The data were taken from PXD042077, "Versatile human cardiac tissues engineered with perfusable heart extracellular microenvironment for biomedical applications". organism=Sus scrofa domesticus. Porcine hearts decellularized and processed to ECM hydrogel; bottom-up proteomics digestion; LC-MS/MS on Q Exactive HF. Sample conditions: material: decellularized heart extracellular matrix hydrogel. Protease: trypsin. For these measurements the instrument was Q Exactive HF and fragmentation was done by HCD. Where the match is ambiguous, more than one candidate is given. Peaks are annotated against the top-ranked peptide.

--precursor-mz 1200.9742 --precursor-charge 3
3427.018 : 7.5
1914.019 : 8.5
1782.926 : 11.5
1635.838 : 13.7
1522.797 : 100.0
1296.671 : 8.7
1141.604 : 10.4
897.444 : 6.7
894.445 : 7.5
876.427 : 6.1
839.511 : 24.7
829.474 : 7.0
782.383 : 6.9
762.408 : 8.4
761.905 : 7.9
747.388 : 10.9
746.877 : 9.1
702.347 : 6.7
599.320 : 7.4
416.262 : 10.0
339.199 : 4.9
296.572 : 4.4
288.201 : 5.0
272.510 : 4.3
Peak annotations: y2 +LR (288.201), y3 +Q (416.262), y7 (839.511), y13 (1522.797), y13++ (761.905), b8 (894.445), b8-H2O (876.427), y13++ isotope (762.408)
Rank 1: MSQYASLLAAQGSIAAALAFLPENTNQPNIVQLR - 60%